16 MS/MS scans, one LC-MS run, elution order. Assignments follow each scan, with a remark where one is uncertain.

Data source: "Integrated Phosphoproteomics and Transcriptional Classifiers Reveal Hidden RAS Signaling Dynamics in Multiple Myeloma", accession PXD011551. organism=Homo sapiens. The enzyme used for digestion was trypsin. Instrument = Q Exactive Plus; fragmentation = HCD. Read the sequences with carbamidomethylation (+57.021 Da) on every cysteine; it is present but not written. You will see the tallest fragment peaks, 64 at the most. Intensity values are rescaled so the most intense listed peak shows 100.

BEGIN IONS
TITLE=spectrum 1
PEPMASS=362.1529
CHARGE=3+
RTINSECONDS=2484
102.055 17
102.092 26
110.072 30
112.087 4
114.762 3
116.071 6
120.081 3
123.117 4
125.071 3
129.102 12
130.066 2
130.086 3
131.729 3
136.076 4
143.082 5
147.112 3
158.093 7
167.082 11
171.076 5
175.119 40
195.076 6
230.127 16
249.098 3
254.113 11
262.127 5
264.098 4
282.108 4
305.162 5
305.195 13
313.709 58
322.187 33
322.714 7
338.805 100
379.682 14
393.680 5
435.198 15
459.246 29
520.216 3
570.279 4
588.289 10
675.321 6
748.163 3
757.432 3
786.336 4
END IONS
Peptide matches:
1. VET(ph)SEHFR [98%]
Fragment annotation: imm(E) (102.06), imm(H) (110.07), imm(R-NH3) (112.09), imm(F) (120.08), y1-NH3 (158.09), y1 (175.12), y3++ (230.13), y2-NH3 (305.16), y2 (322.19), y6-H3PO4++ (379.68), y3 (459.25), y4-H2O (570.28), y4 (588.29), y5 (675.32)

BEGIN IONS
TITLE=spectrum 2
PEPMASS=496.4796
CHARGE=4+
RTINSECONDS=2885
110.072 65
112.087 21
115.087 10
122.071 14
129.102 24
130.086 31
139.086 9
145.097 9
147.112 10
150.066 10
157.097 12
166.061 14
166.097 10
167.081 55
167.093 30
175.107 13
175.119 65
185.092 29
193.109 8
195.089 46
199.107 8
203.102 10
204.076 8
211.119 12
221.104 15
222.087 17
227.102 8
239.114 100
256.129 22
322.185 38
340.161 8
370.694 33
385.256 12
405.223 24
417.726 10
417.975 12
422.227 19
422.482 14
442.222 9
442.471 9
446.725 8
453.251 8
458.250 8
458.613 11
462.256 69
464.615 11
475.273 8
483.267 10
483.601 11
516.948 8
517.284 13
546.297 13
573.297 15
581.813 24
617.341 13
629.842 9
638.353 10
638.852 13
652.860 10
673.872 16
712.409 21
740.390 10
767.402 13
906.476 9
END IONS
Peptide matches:
1. THTTALAGRS(ph)PS(ph)PASGRR [45%]
2. THTT(ph)ALAGRSPS(ph)PASGRR [40%]
Fragment annotation, assuming the first: imm(H) (110.07), imm(R-NH3) (112.09), y3+++ (130.09), y1 (175.12), a2 (211.12), b2 (239.11), int. PAS (256.13), y6++ (322.19), b3 (340.16), y8-H3PO4++ (405.22), y4-NH3 (458.25), y4 (475.27)

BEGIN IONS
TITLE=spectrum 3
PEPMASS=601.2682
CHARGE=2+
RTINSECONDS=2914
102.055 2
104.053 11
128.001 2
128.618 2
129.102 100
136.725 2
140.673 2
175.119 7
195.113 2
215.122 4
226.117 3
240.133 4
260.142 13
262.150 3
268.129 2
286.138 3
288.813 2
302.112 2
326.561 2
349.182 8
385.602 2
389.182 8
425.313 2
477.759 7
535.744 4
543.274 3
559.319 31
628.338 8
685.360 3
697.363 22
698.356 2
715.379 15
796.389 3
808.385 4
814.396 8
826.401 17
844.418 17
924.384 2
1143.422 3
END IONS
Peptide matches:
1. MKESS(ph)PLSSR [95%]
Fragment annotation: imm(E) (102.06), imm(M) (104.05), y1 (175.12), b2 (260.14), y2 (262.15), y3 (349.18), b3 (389.18), y9++ (535.74), y5 (559.32), y6-H3PO4 (628.34), y8-H3PO4 (844.42), y8-H2O (924.38)

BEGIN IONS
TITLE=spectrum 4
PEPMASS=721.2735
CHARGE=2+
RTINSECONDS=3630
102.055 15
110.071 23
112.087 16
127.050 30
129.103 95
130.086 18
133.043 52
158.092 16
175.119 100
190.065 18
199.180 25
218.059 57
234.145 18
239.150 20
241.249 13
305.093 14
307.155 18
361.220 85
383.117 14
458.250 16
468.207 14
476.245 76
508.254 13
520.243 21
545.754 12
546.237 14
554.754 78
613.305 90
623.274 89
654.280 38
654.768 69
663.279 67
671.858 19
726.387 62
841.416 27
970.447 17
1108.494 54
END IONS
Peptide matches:
1. CGSS(ph)EDLHDSVR [99%]
Fragment annotation: imm(E) (102.06), imm(H) (110.07), imm(R-NH3) (112.09), a1 (133.04), y1-NH3 (158.09), y1 (175.12), a2 (190.07), b2 (218.06), b3 (305.09), y3 (361.22), y4 (476.25), y9-H3PO4++ (520.24), y5 (613.31), y6 (726.39), y7 (841.42)

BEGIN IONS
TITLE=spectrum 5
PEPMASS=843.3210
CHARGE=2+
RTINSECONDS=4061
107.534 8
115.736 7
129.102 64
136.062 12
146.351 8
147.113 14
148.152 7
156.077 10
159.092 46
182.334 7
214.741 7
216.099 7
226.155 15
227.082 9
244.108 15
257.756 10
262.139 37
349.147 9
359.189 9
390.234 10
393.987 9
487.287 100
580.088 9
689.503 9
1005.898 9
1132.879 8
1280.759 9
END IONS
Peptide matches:
1. WGEAS(ph)NDEDDPKDK [90%]
Fragment annotation: y1-H2O (129.10), y1 (147.11), imm(W) (159.09), int. PK (226.16), b2 (244.11), y2 (262.14), y3 (390.23), y4 (487.29)

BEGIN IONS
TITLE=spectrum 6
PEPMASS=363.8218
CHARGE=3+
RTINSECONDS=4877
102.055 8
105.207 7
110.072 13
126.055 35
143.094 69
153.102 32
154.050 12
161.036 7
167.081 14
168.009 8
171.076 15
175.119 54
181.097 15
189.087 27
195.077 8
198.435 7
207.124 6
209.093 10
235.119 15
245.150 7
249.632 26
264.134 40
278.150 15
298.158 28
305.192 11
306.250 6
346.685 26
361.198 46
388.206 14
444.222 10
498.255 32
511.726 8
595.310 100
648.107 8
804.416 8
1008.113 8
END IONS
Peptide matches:
1. SET(ph)PPHWR [95%]
Fragment annotation: imm(E) (102.06), imm(H) (110.07), y1 (175.12), a2 (189.09), int. PH-CO (207.12), int. PH (235.12), y3++ (249.63), y4++ (298.16), y5++ (346.69), y2 (361.20), y6-H3PO4++ (388.21), y3 (498.26), y4 (595.31)

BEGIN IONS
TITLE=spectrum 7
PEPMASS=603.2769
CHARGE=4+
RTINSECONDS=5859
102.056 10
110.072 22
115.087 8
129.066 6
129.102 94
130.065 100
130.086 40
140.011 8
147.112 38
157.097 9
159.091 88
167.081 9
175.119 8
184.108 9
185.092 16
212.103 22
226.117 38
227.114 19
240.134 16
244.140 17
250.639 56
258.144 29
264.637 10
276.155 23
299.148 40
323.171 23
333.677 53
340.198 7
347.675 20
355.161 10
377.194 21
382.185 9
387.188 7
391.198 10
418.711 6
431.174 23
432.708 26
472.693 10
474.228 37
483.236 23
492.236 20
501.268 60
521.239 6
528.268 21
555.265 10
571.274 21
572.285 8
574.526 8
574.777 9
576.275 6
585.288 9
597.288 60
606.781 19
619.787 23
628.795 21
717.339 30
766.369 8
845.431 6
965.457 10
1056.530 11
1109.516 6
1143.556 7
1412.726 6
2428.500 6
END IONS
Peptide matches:
1. SRFHS(ph)PSTTWSPNKDTPQEK [99%]
Fragment annotation: imm(E) (102.06), imm(H) (110.07), y1-H2O (129.10), y1-NH3 (130.09), y1 (147.11), int. PS-CO (157.10), imm(W) (159.09), int. PS-H2O (167.08), int. PN-CO (184.11), int. PS (185.09), int. PN (212.10), int. PQ (226.12), b2-NH3 (227.11), b2 (244.14), y2-H2O (258.14), b4++ (264.64), y2 (276.16), b5-H3PO4++ (299.15), int. PNK (340.20), b6-H3PO4++ (347.68), int. PQE (355.16), y3-NH3 (387.19), b7-H2O++ (431.17), b9-H3PO4++ (492.24), y4 (501.27), b4 (528.27), y10++ (572.29), y5-NH3 (585.29), b5-H3PO4 (597.29), b11-H3PO4++ (628.80), y6 (717.34), y13++ (766.37), y7 (845.43), y9 (1056.53), y10 (1143.56)

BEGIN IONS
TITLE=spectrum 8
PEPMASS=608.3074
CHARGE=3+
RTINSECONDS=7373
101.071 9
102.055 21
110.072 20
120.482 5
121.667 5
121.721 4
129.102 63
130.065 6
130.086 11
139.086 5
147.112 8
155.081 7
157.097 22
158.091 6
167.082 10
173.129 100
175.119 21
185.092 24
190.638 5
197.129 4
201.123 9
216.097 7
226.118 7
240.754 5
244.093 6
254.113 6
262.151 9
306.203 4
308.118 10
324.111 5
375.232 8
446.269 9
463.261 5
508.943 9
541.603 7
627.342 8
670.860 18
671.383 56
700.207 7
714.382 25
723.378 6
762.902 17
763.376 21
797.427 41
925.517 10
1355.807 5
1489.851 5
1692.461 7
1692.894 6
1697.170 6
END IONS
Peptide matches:
1. SLPSSSQLKGS(ph)PQAISR [99%]
Fragment annotation: imm(Q) (101.07), int. PS-CO (157.10), y1-NH3 (158.09), int. PS-H2O (167.08), a2 (173.13), y1 (175.12), int. PS (185.09), b2 (201.12), int. SQ (216.10), int. PQ (226.12), y2 (262.15), y3 (375.23), y4 (446.27), y9-H3PO4++ (463.26), y15+++ (541.60), y13-H3PO4++ (670.86), y6 (671.38), y14-H3PO4++ (714.38), y15-H3PO4++ (762.90), y14++ (763.38), y8-H3PO4 (797.43), y9-H3PO4 (925.52)

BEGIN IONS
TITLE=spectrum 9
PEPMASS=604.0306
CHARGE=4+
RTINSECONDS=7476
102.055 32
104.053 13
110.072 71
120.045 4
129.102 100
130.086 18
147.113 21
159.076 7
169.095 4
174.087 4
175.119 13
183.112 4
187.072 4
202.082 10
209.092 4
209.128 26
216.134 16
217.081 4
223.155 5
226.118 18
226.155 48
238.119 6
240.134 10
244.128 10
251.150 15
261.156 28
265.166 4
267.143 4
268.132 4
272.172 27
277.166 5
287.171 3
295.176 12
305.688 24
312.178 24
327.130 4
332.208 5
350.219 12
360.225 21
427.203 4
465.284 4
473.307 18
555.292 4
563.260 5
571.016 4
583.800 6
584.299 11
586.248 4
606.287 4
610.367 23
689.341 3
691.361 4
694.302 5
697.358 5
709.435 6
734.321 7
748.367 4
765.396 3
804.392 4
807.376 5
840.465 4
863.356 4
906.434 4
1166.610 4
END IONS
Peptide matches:
1. KPS(ph)GLNGEASKS(ph)QEMVHLVNK [95%]
Fragment annotation: imm(E) (102.06), imm(M) (104.05), imm(H) (110.07), y1-H2O (129.10), y1-NH3 (130.09), y1 (147.11), int. AS (159.08), int. GE (187.07), b2-NH3 (209.13), int. SK (216.13), b4-NH3++ (217.08), int. HL-CO (223.16), b2 (226.16), y2-NH3 (244.13), int. HL (251.15), y2 (261.16), int. ASK (287.17), b3-H3PO4 (295.18), y5++ (305.69), int. VHL (350.22), y3 (360.23), b5-H3PO4 (465.28), y4 (473.31), b5 (563.26), y10-H3PO4++ (583.80), y5 (610.37), y12-H3PO4++ (691.36), y6 (709.44), b7 (734.32), b8-H3PO4 (765.40), y7 (840.47), b8 (863.36), y10-H3PO4 (1166.61)

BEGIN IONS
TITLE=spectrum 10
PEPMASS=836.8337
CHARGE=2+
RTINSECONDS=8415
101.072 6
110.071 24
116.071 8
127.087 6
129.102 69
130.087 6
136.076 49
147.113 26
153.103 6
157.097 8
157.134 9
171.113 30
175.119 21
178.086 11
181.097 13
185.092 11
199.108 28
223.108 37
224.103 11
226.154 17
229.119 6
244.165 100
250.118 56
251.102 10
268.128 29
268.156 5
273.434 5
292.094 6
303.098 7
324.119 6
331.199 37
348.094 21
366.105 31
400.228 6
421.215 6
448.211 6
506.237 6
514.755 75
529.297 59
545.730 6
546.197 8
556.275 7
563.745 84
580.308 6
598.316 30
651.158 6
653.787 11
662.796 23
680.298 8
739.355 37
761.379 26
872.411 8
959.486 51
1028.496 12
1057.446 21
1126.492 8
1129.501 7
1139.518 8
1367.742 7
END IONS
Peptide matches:
1. YSPTS(ph)PTYS(ph)PTSPK [98%]
Fragment annotation: y1-H2O (129.10), y1-NH3 (130.09), imm(Y) (136.08), y1 (147.11), int. SP-CO (157.10), int. PT-CO (171.11), int. PT-H2O (181.10), int. SP (185.09), int. PT (199.11), a2 (223.11), y2-H2O (226.15), y2 (244.17), b2 (251.10), y3 (331.20), int. PTS(ph)-H2O (348.09), int. PTS(ph) (366.11), y5 (529.30), y10-H3PO4++ (563.75), y6-H3PO4 (598.32), y12-H3PO4++ (662.80), y7-H3PO4 (761.38), y9-H3PO4 (959.49)

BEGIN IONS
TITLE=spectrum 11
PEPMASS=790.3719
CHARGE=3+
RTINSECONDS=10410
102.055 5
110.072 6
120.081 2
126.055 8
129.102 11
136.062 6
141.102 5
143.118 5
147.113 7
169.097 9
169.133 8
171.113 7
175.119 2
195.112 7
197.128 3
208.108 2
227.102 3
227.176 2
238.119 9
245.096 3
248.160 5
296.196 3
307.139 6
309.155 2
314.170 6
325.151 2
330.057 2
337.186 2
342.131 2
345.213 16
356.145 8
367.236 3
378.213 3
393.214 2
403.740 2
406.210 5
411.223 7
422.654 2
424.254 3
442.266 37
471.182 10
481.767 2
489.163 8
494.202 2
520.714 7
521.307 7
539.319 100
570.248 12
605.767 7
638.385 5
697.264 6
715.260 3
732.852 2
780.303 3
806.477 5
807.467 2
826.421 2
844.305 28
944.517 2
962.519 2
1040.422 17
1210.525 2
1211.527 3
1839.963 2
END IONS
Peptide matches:
1. M(ox)PDEPEEPVVAVSS(ph)PAVPPPTK [70%]
2. M(ox)PDEPEEPVVAVS(ph)SPAVPPPTK [25%]
Fragment annotation, assuming the first: imm(E) (102.06), y1-H2O (129.10), int. PA-CO (141.10), int. VA-CO (143.12), y1 (147.11), int. PA (169.10), int. PV-CO (169.13), int. VA (171.11), int. PP (195.11), int. PV (197.13), int. EP (227.10), b2 (245.10), y2 (248.16), int. PVV (296.20), int. PDE (342.13), y3 (345.21), int. EPE (356.15), int. PVVA (367.24), int. PPPT (393.21), y8++ (403.74), y4-H2O (424.25), y4 (442.27), y10-H3PO4++ (481.77), b4 (489.16), y5-H2O (521.31), y5 (539.32), y6 (638.39), int. PDEPEE (697.26), b6 (715.26), b7-CH4SO (780.30), y8 (806.48), b7 (844.31), y10-H3PO4 (962.52), b9 (1040.42), b11 (1210.53), b11 M+1 (1211.53)

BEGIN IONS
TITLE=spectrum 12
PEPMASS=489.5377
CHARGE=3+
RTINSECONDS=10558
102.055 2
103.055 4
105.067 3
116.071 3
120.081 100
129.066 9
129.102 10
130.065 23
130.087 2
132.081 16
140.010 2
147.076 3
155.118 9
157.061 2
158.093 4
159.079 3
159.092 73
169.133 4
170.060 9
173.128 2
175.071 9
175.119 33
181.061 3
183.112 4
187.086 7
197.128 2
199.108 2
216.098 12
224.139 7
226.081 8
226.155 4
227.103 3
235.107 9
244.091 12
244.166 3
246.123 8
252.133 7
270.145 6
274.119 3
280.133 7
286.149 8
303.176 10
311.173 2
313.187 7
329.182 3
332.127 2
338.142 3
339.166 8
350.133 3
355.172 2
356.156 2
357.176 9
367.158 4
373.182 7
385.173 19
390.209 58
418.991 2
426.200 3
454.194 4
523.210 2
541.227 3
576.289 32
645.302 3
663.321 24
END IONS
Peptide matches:
1. SSS(ph)LSDFSWSQR [55%]
2. SSSLS(ph)DFSWSQR [35%]
Fragment annotation, assuming the first: imm(F) (120.08), a2 (147.08), b2-H2O (157.06), y1-NH3 (158.09), imm(W) (159.09), b2 (175.07), y1 (175.12), int. SQ (216.10), int. FS (235.11), b3-H3PO4 (244.09), int. SW-CO (246.12), int. SW (274.12), y4-NH3++ (280.13), y2-NH3 (286.15), y2 (303.18), int. SDF (350.13), b4-H3PO4 (357.18), y3-NH3 (373.18), y3 (390.21), y4 (576.29), y5 (663.32)

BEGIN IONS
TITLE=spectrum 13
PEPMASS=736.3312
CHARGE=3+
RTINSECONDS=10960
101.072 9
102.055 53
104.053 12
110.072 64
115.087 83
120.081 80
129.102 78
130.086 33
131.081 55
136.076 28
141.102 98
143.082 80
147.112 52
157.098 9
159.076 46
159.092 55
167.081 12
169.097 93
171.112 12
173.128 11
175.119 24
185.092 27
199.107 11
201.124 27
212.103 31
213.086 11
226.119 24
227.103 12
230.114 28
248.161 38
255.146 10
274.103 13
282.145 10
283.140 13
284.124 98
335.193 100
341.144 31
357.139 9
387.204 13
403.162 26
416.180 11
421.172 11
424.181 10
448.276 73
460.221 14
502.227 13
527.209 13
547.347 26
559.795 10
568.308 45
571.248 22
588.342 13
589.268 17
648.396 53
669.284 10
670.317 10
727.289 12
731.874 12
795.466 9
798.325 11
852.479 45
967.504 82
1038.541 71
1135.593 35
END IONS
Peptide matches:
1. AASADSTTEGT(ph)PADGFTVLSTK [30%]
2. AASADS(ph)TTEGTPADGFTVLSTK [25%]
3. AASADSTT(ph)EGTPADGFTVLSTK [25%]
4. AASADST(ph)TEGTPADGFTVLSTK [20%]
Fragment annotation, assuming the first: imm(E) (102.06), a2 (115.09), imm(F) (120.08), y1-H2O (129.10), y1-NH3 (130.09), int. AS-CO (131.08), int. PA-CO (141.10), b2 (143.08), y1 (147.11), int. AS (159.08), y3-H2O++ (159.09), int. PA (169.10), int. TV-CO (173.13), int. TV (201.12), b3-H2O (212.10), b3 (230.11), y2 (248.16), int. SAD (274.10), b4-H2O (283.14), int. PAD (284.12), y3 (335.19), int. PADG (341.14), b5 (416.18), int. DGFT (421.17), y4 (448.28), y5 (547.35), y11-NH3++ (559.80), y11++ (568.31), y6 (648.40), y7 (795.47), y8 (852.48), y9 (967.50), y10 (1038.54), y11 (1135.59)

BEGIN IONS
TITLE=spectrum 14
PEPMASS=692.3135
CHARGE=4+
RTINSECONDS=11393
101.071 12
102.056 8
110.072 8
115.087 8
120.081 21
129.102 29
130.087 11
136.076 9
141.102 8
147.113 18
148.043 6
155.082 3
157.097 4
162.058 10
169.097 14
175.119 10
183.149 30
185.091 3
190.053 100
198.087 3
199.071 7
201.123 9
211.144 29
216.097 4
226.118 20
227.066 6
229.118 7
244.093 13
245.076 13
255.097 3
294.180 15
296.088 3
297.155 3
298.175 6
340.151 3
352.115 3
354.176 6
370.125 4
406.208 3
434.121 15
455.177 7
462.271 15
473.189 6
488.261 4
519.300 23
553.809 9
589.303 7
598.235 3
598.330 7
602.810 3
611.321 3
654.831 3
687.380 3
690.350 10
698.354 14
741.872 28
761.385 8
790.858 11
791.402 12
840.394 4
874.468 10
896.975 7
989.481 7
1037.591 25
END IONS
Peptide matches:
1. (ac)-M(ox)EDLDQSPLVSSSDS(ph)PPRPQPAFK [98%]
Fragment annotation: imm(Q) (101.07), imm(E) (102.06), imm(F) (120.08), y1-H2O (129.10), y1-NH3 (130.09), int. PA-CO (141.10), y1 (147.11), int. SP-CO (157.10), a1 (162.06), int. PA (169.10), int. PL-CO (183.15), int. SP (185.09), b1 (190.05), int. QS-H2O (198.09), int. DL-CO (201.12), int. PL (211.14), int. QS (216.10), int. PQ (226.12), int. ED-H2O (227.07), int. DL (229.12), int. DQ (244.09), int. ED (245.08), b2-CH4SO (255.10), y2 (294.18), int. QPA (297.16), int. SPL (298.18), b3-CH4SO (370.13), b3 (434.12), y4 (462.27), int. EDLD (473.19), y9++ (519.30), y10-H3PO4++ (553.81), b5-CH4SO (598.24), y11-H3PO4++ (611.32), y12-H3PO4++ (654.83), y6 (687.38), y13-H3PO4++ (698.35), y14-H3PO4++ (741.87), y14++ (790.86), y15-H3PO4++ (791.40), y15++ (840.39), y9 (1037.59)

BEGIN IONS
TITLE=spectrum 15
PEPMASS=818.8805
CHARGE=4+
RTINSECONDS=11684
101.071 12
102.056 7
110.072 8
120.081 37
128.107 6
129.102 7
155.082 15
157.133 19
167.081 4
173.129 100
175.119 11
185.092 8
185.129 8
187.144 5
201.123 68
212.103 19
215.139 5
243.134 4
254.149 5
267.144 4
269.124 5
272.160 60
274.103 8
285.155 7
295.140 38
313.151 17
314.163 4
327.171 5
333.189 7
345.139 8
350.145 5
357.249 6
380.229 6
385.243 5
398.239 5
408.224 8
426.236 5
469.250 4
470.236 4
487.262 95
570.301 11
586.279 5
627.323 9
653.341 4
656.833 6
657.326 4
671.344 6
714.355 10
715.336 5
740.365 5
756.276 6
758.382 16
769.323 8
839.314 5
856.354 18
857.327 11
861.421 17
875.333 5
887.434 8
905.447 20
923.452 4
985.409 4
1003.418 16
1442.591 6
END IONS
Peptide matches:
1. TVAISDAAQLPHDYCTTPGGTLFSTT(ph)PGGTR [85%]
2. TVAISDAAQLPHDYCTTPGGTLFST(ph)TPGGTR [5%]
Fragment annotation, assuming the first: imm(Q) (101.07), imm(H) (110.07), imm(F) (120.08), int. PG (155.08), int. AI-CO (157.13), a2 (173.13), y1 (175.12), int. AI (185.13), int. TL-CO (187.14), b2 (201.12), int. PGG (212.10), int. TL (215.14), b3-H2O (254.15), b3 (272.16), int. SDA (274.10), int. TPGG (313.15), y3 (333.19), int. SDAA (345.14), int. PHD (350.15), a4 (357.25), b4 (385.24), int. PGGTL (426.24), y5-H2O (469.25), y5-NH3 (470.24), y5 (487.26), y6-H3PO4 (570.30), y7-H3PO4 (671.34), y8-H3PO4 (758.38), y7 (769.32), y8 (856.35), y9-H3PO4 (905.45), y9-H2O (985.41), y9 (1003.42)

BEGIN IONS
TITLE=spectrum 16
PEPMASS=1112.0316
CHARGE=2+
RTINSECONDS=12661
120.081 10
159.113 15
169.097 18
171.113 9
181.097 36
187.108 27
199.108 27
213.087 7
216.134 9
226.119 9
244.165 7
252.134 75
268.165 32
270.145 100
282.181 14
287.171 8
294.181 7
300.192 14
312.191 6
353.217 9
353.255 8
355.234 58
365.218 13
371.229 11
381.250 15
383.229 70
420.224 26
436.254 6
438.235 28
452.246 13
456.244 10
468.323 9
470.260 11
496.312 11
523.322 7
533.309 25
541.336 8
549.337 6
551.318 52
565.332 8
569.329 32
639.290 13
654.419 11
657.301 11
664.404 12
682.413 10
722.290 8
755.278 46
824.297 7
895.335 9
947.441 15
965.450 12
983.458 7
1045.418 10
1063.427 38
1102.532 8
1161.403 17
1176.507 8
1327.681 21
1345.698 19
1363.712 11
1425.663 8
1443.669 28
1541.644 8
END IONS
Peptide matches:
1. SVLPTAIPAVLPAAS(ph)PCSS(ph)PK [80%]
2. SVLPTAIPAVLPAAS(ph)PCS(ph)SPK [20%]
Fragment annotation, assuming the first: a2 (159.11), b2-H2O (169.10), b2 (187.11), y2 (244.17), int. PTA-H2O (252.13), int. PAV (268.17), int. PTA (270.15), b3-H2O (282.18), int. LPT-H2O (294.18), b3 (300.19), int. LPT (312.19), int. AIPA (353.22), int. IPAV (381.25), int. LPTA (383.23), a6 (541.34), int. PAVLPA (549.34), b6-H2O (551.32), b6 (569.33), a7 (654.42), y6-H3PO4 (657.30), b7-H2O (664.40), b7 (682.41), y6 (755.28), y7-H3PO4 (824.30), y8-H3PO4 (895.34), y10-H3PO4 (1063.43), y10 (1161.40), y11-H3PO4 (1176.51), y14-H3PO4 (1443.67), y14 (1541.64)